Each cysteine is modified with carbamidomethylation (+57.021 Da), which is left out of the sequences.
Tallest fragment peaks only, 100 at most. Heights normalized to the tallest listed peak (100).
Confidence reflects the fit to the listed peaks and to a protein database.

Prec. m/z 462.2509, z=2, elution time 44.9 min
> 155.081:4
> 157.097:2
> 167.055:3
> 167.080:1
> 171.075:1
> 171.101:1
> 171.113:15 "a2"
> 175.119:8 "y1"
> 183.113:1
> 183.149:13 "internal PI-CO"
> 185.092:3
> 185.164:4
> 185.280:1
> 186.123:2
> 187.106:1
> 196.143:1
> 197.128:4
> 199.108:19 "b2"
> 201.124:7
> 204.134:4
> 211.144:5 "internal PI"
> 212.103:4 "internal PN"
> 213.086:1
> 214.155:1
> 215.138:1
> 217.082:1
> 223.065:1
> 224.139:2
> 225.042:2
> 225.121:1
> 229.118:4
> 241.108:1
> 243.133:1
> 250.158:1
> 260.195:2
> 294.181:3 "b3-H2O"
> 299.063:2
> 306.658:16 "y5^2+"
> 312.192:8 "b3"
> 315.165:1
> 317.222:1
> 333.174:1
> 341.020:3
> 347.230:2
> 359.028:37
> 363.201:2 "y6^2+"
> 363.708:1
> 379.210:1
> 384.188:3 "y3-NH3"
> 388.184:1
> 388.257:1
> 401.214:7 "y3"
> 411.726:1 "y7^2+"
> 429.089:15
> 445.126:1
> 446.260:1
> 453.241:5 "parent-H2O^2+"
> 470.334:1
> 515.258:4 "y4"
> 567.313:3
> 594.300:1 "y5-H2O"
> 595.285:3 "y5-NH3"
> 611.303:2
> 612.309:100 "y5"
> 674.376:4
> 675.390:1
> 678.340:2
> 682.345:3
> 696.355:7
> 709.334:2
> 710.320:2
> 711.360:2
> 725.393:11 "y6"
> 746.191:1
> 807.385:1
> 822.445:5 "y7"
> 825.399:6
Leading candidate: TPIPNPER, 99%
Modifications: none
Chemical formula: C40H66N12O13
Precursor error: +0.0 ppm
Matched intensity: 58%
Protein: Isocitrate dehydrogenase [NADP] (icd, O67480)
Precursor neutral mass: 922.487 Da

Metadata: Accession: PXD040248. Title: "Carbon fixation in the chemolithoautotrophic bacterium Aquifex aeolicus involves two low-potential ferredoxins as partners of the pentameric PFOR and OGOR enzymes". Organism(s): Aquifex aeolicus. Conditions of this sample: strain: VF5; material: cells; medium: SME mineral medium with thiosulfate under H2/CO2; time: late exponential phase; extract: total protein extract (5% SDS), S-Trap digestion. Proteins were subjected to digestion with trypsin. Instrument = Q Exactive; fragmentation = HCD.